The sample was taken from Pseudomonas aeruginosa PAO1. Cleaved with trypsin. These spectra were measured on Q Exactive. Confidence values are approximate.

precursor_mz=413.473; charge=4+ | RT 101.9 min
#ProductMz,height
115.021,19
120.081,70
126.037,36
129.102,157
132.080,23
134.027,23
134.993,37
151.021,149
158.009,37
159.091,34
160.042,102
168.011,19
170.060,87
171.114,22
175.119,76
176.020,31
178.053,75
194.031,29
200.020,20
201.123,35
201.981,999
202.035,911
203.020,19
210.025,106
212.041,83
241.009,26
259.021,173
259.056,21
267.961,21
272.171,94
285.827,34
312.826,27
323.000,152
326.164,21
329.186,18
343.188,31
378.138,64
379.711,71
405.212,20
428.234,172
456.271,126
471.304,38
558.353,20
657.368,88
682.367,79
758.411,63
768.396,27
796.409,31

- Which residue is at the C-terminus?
  Arginine (R).

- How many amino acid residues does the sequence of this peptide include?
  Residue count: 14.

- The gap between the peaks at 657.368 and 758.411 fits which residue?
  Observed difference: 101.043. Matching residue: threonine (T). Residue mass: 101.048.

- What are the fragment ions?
  175.119 y1 +R, 272.171 y2 +P, 471.304 y4 +AK, 657.368 y6 +GE, 329.186 y6²⁺, 758.411 y7 +T, 379.711 y7²⁺, 428.234 y8²⁺ +P, 285.827 y8³⁺, 343.188 b2 +WR, 456.271 b3 +L, 682.367 b5 +PE, 796.409 b6 +N, 326.164 b2-NH3, 159.091 immonium W

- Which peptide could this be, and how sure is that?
  WRLPENPTGEAKPR
Conf.: 0.99

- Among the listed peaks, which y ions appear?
  y1, y2, y4, y6, y7 and y8.

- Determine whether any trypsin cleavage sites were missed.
  Yes: after R2 (1 in all).